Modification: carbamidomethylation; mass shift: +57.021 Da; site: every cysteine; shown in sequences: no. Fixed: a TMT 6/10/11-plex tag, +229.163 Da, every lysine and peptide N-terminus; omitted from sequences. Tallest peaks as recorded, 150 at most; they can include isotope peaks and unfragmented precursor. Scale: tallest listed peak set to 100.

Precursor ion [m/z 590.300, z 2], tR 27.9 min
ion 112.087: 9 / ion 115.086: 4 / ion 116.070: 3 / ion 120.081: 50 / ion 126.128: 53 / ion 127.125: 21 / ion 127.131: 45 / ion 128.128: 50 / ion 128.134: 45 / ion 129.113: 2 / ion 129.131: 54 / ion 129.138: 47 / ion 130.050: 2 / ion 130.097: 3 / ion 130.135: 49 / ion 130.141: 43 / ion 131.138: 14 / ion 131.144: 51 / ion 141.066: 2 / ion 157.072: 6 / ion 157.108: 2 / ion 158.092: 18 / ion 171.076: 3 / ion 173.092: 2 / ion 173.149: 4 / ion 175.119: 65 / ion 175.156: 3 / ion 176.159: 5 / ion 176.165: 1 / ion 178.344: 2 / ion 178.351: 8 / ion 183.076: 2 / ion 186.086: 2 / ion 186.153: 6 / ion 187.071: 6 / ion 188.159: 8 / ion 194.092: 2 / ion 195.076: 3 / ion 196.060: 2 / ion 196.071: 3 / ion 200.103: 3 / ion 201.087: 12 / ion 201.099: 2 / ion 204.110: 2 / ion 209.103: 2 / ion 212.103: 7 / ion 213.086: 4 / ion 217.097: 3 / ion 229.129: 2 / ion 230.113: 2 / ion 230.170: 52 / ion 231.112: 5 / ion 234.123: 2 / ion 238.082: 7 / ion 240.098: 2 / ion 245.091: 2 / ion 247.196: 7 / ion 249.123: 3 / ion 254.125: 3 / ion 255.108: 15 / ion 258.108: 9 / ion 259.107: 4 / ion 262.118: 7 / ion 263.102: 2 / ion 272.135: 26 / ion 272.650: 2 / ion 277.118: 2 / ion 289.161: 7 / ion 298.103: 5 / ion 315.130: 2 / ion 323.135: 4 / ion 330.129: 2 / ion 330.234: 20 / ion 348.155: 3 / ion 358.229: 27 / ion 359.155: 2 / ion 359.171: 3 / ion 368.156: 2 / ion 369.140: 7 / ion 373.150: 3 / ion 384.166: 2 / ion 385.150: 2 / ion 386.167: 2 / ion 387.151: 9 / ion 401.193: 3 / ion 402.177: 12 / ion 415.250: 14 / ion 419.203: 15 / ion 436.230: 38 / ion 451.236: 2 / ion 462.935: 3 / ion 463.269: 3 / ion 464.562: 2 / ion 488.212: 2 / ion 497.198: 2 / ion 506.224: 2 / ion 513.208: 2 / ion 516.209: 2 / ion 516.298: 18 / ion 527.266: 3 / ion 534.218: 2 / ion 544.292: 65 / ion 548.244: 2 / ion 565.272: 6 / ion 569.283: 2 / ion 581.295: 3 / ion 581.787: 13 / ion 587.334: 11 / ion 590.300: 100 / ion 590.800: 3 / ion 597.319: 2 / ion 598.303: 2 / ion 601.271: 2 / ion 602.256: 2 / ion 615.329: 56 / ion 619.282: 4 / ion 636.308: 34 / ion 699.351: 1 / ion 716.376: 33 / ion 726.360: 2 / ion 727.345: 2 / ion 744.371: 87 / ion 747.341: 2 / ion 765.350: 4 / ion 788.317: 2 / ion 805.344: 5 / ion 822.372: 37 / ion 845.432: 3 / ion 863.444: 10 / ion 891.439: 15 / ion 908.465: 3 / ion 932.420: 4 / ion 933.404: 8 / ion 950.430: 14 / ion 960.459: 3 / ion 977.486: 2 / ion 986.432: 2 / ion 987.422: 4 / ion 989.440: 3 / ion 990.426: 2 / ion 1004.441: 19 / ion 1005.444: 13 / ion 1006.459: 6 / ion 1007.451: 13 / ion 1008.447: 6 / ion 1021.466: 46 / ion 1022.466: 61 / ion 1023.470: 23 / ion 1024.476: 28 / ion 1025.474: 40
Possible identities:
1. QGEAEFNR	0.99
PTMs: only the fixed ones; Formula: C47[13C]4H79N14[15N]O17; Theoretical neutral mass: 1178.5883 Da; Matched intensity: 73%; Bonds covered: 7 of 7; From protein: Alpha-actinin-4 (ACTN4, O43707); Protein positions: 806-813; Taxon: Homo sapiens; Observed mass: 1178.585 Da; Order taken from the database: none
Peaks accounted for: 175.12 (y1+), 289.16 (y2+), 436.23 (y3+), 565.27 (y4+), 636.31 (y5+), 765.35 (y6+), 822.37 (y7+), 358.23 (b1+), 415.25 (b2+), 544.29 (b3+), 615.33 (b4+), 744.37 (b5+), 891.44 (b6+), 157.11 (y1-H2O+), 158.09 (y1-NH3+), 272.14 (y2-NH3+), 419.20 (y3-NH3+), 548.24 (y4-NH3+), 619.28 (y5-NH3+), 747.34 (y6-H2O+), 805.34 (y7-NH3+), 527.27 (b3-NH3+), 597.32 (b4-H2O+), 598.30 (b4-NH3+), 726.36 (b5-H2O+), 727.35 (b5-NH3+), 330.23 (a1+), 516.30 (a3+), 587.33 (a4+), 716.38 (a5+), 863.44 (a6+), 581.30 (precursor-H2O++), 581.79 (precursor-NH3++), 590.30 (precursor++), 173.09 (EA-CO internal), 183.08 (EA-H2O internal), 187.07 (GE internal), 201.09 (EA internal), 234.12 (FN-CO internal), 240.10 (GEA-H2O internal), 249.12 (EF-CO internal), 258.11 (GEA internal), 259.11 (EF-H2O internal), 262.12 (FN internal), 277.12 (EF internal), 330.13 (EAE internal), 348.16 (AEF internal), 387.15 (GEAE internal), 112.09 (immonium R-NH3), 120.08 (immonium F), 129.11 (immonium R), 230.17 (tag ion), 126.13 (reporter), 127.13 (reporter), 127.13 (reporter), 128.13 (reporter), 128.13 (reporter), 129.13 (reporter), 129.14 (reporter), 130.14 (reporter), 130.14 (reporter), 131.14 (reporter), 131.14 (reporter), 590.80 (precursor++ M+1)

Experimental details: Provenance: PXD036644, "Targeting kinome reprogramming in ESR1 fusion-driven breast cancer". Species listed for the study: Homo sapiens and Mus musculus. Experimental condition: material: patient-derived xenograft tumor; clinical group: ER-positive breast cancer; fraction: 05. The sample was digested using trypsin. Fragment spectra were generated by HCD and measured on LTQ Orbitrap.